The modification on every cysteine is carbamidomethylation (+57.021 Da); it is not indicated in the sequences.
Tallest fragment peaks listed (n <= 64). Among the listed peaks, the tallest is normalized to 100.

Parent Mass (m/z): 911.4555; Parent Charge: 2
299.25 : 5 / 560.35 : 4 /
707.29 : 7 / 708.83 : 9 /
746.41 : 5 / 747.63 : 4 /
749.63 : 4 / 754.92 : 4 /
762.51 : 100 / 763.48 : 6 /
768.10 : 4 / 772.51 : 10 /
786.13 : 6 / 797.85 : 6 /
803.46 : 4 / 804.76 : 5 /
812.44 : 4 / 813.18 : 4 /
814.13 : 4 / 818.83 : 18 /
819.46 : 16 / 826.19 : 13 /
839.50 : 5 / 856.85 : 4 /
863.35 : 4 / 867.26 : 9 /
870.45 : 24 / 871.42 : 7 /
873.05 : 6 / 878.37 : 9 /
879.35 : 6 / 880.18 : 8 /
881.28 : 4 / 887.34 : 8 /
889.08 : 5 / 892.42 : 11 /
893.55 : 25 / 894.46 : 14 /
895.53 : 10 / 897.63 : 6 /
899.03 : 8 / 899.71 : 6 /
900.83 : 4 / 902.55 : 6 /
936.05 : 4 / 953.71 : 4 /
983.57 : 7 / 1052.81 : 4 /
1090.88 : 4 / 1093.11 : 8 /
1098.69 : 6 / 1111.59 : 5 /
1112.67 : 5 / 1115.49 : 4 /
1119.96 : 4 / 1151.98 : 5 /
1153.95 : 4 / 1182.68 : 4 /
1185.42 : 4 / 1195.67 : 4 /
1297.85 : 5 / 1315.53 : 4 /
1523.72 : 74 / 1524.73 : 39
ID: NALPEDAQLYFNGIEK
Reliability: 0.99
Alternatives: none found
PTMs: none
Molecular formula: C82H124N20O27
Calculated mass: 1820.8945 Da
Precursor error: +1.1 ppm
Cleavages seen: 8 of 15
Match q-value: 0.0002
Protein's organism: Ceratopteris richardii
Fragment matches:
| m/z | ion |
|---|---|
| 762.51 | y13++ |
| 1523.72 | y13 |
| 1524.73 | y13 iso1 |
| 870.45 | y7 |
| 818.83 | y14++ |
| 871.42 | y7 iso1 |
| 983.57 | y8 |
| 707.29 | y6 |
| 902.55 | precursor-H2O++ |
| 299.25 | b3 |
| 1111.59 | y9 |
| 839.50 | b8 |
| 1115.49 | b10 |
| 1182.68 | y10 |
| 560.35 | y5 |

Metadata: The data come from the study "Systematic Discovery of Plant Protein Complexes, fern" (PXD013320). In terms of species, the sample is from Ceratopteris richardii. Experimental condition: run type: fraction series; material: frond extract; extract: native extract, size exclusion chromatography. Digestion enzyme: trypsin. Instrument: Orbitrap Fusion. Low-resolution MS/MS; allow 0.5 m/z on fragment masses.